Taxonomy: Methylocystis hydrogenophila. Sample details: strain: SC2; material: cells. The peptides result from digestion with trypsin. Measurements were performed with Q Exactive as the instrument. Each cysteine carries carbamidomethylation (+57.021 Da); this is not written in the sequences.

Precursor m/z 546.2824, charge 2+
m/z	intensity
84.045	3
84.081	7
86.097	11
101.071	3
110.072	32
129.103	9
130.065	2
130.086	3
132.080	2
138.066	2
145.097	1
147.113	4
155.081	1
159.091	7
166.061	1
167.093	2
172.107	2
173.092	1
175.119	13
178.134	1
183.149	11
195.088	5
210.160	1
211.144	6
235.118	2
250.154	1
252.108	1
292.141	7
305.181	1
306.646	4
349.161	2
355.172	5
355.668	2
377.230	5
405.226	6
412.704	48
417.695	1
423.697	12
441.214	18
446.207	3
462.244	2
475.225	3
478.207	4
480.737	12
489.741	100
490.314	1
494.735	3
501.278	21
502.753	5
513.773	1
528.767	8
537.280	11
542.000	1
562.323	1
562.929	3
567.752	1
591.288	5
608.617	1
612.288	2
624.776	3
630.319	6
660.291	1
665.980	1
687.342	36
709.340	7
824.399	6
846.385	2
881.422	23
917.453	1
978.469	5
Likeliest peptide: LPGHGEPTQR
Probability: 0.99
Formula: C46H74N16O15
Mass error: -1.6 ppm
Matched intensity: 77%
Backbone bonds with an ion: 7 of 9
Protein match: 4-hydroxyphenylpyruvate dioxygenase (hppD, A0ABX6EKH2)
Location: 285-294
Measured neutral mass: 1090.550 Da
Labelled peaks:
ion	m/z
y1	175.119
y4	501.278
y5	630.319
y6	687.342
y7	824.399
y7++	412.704
y8	881.422
y8++	441.214
y9	978.469
y9++	489.741
b2	211.144
b4	405.226
b5	462.244
b6	591.288
b9	917.453
y9-H2O++	480.737
b3-H2O	250.154
a2	183.149
a4	377.230
p-H2O++	537.280
internal-PG	155.081
internal-GH-CO	167.093
internal-GH	195.088
internal-GHG	252.108
internal-PGH	292.141
internal-PGHG	349.161
internal-PGHGE	478.207
imm E-H2O	84.045
imm L/I	86.097
imm Q	101.071
imm H	110.072